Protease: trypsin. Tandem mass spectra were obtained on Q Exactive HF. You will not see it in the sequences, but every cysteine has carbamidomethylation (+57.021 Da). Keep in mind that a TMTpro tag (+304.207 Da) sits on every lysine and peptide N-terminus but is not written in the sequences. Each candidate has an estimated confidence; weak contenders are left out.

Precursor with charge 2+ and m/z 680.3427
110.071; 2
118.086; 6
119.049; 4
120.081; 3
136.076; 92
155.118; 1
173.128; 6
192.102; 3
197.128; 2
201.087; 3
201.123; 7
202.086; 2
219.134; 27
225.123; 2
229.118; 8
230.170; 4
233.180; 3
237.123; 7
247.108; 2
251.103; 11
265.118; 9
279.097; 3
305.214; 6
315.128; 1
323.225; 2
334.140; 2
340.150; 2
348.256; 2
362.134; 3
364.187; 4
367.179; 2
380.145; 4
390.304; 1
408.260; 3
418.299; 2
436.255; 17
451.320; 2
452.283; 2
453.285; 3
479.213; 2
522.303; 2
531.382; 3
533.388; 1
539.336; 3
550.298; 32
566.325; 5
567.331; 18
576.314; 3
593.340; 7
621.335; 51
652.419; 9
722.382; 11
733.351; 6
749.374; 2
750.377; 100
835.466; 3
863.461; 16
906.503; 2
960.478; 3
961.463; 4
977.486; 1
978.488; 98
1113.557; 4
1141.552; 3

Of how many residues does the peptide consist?
9 residues long.

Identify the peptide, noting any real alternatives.
1) MNAELDYTV | almost certain, 99%

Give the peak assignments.
118.09 [y(1)], 136.08 [imm(Y)], 201.09 [internal AE], 201.12 [y(2)-H2O], 219.13 [y(2)], 229.12 [internal LD], 237.12 [internal YT-CO], 247.11 [internal YT-H2O], 251.10 [internal DY-CO], 265.12 [internal YT], 279.10 [internal DY], 305.21 [whole tag], 315.13 [internal NAE], 362.13 [internal DYT-H2O], 364.19 [y(3)-H2O], 380.15 [internal DYT], 408.26 [a(1)], 436.26 [b(1)], 479.21 [y(4)-H2O], 522.30 [a(2)], 550.30 [b(2)], 593.34 [a(3)], 621.34 [b(3)], 722.38 [a(4)], 733.35 [b(4)-NH3], 750.38 [b(4)], 835.47 [a(5)], 863.46 [b(5)], 960.48 [b(6)-H2O], 961.46 [b(6)-NH3], 978.49 [b(6)], 1113.56 [a(7)], 1141.55 [b(7)]

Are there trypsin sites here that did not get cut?
The peptide contains none.

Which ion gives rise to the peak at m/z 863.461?
m/z 863.461 is b(5): the first 5 residues (MNAEL), charge 1+.